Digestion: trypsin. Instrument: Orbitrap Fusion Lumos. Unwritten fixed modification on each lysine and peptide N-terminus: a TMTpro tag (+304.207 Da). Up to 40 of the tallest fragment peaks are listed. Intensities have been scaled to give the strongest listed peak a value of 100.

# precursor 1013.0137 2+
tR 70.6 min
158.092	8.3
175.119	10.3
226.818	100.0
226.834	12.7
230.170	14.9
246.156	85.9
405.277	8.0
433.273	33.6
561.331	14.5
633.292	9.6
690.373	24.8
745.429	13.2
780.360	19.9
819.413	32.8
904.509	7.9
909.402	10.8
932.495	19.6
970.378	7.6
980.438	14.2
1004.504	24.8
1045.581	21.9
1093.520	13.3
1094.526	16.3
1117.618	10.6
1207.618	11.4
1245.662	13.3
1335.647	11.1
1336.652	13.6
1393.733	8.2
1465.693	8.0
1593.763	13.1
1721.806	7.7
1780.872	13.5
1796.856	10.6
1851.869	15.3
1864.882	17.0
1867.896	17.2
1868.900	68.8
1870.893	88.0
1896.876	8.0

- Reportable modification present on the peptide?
  None.

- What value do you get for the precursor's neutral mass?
  2024.013 Da. Working: subtract the proton mass 1.00728 from the m/z, then multiply by 2.

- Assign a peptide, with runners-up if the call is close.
  1. QQEELLAEFNASDAR, 99%

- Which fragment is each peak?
  158.09 = y1-NH3, 175.12 = y1, 246.16 = y2, 405.28 = a1, 433.27 = b1, 561.33 = b2, 633.29 = y6, 690.37 = b3, 780.36 = y7, 819.41 = b4, 909.40 = y8, 932.50 = b5, 980.44 = y9, 1004.50 = p-NH3++, 1045.58 = b6, 1093.52 = y10, 1094.53 = y10 isotope, 1245.66 = b8, 1335.65 = y12, 1336.65 = y12 isotope